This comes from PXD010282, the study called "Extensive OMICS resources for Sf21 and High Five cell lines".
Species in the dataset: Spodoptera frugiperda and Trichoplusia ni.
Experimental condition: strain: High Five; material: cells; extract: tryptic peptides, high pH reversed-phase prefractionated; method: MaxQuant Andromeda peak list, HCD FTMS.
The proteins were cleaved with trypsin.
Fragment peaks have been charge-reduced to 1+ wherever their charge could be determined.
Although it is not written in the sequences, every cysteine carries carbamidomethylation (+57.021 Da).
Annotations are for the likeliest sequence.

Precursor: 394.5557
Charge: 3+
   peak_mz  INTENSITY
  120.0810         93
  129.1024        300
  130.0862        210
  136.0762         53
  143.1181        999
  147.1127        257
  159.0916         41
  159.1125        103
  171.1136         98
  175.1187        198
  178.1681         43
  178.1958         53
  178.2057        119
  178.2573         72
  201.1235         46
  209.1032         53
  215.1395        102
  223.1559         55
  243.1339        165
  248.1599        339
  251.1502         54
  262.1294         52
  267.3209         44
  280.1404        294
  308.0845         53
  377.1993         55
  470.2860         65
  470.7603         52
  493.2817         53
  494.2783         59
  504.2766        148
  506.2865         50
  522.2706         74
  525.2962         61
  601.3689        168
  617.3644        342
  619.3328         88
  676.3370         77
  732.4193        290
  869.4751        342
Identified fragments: y1 at 147.1127, y2 at 248.1599, y3 at 377.1993, y5 at 619.3328, y6 at 732.4193, y7 at 869.4751, y8++ at 470.7603, y9++ at 506.2865, b2 at 171.1136, y1-H2O at 129.1024, y1-NH3 at 130.0862, a2 at 143.1181, internal AH at 209.1032, internal LE-CO at 215.1395, internal HL-CO at 223.1559, internal LE at 243.1339, internal HL at 251.1502, internal AAH at 280.1404, internal HLEL at 493.2817
Candidates: {"GLAAHLELETK": "almost certain"}
Mass error: +0.1 ppm
Intensity explained: 66%